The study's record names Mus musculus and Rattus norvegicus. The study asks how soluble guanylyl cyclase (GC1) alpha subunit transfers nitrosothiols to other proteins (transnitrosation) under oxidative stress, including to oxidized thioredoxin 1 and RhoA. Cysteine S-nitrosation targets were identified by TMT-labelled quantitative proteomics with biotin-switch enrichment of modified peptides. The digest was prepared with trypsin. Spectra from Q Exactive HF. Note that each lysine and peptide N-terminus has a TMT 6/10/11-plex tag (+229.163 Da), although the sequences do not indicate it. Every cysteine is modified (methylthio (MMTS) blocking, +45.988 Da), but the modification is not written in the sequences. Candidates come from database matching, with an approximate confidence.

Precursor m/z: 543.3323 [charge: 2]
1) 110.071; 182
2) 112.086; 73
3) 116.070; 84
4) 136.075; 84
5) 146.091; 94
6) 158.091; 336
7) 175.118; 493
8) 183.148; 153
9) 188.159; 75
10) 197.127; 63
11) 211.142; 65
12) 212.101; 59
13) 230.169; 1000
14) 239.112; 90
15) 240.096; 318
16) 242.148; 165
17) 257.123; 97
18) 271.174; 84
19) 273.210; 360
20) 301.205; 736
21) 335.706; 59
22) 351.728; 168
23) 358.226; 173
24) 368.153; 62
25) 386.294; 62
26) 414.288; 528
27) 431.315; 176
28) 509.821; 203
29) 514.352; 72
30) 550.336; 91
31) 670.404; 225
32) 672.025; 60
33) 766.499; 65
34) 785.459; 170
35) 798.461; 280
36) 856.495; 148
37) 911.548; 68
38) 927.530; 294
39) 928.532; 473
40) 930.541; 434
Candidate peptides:
#1 ALQQQLR - 95%
Mods: only the fixed ones
Chemical formula: C44[13C]4H85N14[15N]O13
Bonds covered: 5 of 6
Observed mass: 1084.650 Da
Order not fixed by the main ion series: none
Identified fragments: 112.086 -> immonium R-NH3 | 158.091 -> y1-NH3+ | 175.118 -> y1+ | 230.169 -> intact tag | 242.148 -> int. LQ | 257.123 -> int. QQ | 271.174 -> y2-NH3+ | 273.210 -> a1+ | 301.205 -> b1+ | 386.294 -> a2+ | 414.288 -> b2+ | 514.352 -> a3+ | 670.404 -> b4+ | 785.459 -> y6+ | 798.461 -> b5+ | 911.548 -> b6+